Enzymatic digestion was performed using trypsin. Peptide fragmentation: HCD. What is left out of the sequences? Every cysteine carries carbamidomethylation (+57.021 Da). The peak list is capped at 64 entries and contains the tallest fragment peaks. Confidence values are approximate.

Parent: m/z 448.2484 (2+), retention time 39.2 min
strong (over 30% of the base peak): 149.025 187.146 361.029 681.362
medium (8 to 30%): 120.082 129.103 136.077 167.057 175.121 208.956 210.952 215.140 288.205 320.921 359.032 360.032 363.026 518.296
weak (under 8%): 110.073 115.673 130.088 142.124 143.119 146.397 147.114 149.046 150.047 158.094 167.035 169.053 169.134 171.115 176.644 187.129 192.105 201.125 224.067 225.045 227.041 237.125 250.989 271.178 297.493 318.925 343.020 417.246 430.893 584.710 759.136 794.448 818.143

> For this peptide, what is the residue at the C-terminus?
R, arginine.

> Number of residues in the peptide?
Peptide length = 7 residues.

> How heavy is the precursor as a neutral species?
894.482 Da = 2 × (m/z − 1.00728).

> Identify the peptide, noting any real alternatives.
{"TLYTQ(deam)IR": "almost certain"}

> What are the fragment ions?
175.12: y1, 288.21: y2, 417.25: y3, 518.30: y4, 681.36: y5, 794.45: y6, 215.14: b2, 158.09: y1-NH3, 271.18: y2-NH3, 187.15: a2, 136.08: imm. Y

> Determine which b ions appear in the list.
b2.

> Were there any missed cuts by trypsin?
No missed cleavages.

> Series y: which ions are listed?
y1, y2, y3, y4, y5 and y6.